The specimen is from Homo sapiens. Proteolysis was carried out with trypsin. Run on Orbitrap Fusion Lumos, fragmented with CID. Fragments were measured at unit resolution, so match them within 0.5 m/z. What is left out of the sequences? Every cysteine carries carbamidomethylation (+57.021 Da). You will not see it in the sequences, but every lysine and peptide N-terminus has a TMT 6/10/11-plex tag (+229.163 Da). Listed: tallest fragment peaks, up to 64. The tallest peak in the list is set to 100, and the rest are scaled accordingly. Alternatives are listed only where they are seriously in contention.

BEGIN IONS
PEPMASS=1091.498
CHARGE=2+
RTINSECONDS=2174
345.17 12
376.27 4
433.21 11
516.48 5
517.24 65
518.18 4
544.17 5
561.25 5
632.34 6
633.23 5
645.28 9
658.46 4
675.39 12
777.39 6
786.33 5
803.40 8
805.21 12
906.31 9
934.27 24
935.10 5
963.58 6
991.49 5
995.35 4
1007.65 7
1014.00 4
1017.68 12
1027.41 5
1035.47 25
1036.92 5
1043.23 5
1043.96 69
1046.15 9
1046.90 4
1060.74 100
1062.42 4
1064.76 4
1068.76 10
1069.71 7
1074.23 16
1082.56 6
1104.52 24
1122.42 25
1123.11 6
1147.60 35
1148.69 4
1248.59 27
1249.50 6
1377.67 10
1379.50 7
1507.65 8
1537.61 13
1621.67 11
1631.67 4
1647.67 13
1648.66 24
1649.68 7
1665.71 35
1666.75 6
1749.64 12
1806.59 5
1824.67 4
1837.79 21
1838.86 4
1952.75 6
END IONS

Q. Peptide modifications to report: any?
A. No, none.

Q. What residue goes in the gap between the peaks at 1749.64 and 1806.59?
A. A difference of 56.95 is observed; it matches glycine (G), residue mass 57.02.

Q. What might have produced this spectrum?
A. DGDQCETSPCQNQGK (almost certain, 99%)

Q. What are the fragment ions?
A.
y7: 1060.74
b3: 517.24
y8: 1147.60
y12: 1665.71
y9: 1248.59
b8: 1122.42
b7: 1035.47
b6: 934.27
y12-NH3: 1648.66
b8-H2O: 1104.52
y14: 1837.79
y11: 1537.61
y12-H2O: 1647.67
b1: 345.17
b5: 805.21
y4: 675.39
b13: 1749.64
y2: 433.21
b12: 1621.67
y10: 1377.67
a6: 906.31
b4: 645.28
b11: 1507.65
y5: 803.40
y12-NH3 M+1: 1649.68
b10: 1379.50
y9 M+1: 1249.50
prec-H2O 2+: 1082.56
y12 M+1: 1666.75
y6: 963.58
a5: 777.39
b6 M+1: 935.10
y5-NH3: 786.33
b14: 1806.59
y3: 561.25
b3 M+1: 518.18
y1: 376.27
y8 M+1: 1148.69
y4-NH3: 658.46
y14 M+1: 1838.86

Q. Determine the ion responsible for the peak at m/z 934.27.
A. The peak at m/z 934.27 is the ion b6, which here means the first 6 residues (DGDQCE), charge 1+.

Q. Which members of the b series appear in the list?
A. b1, b3, b4, b5, b6, b7, b8, b10, b11, b12, b13 and b14.

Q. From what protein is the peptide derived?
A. Coagulation factor X (F10, P00742), residues 86 to 100.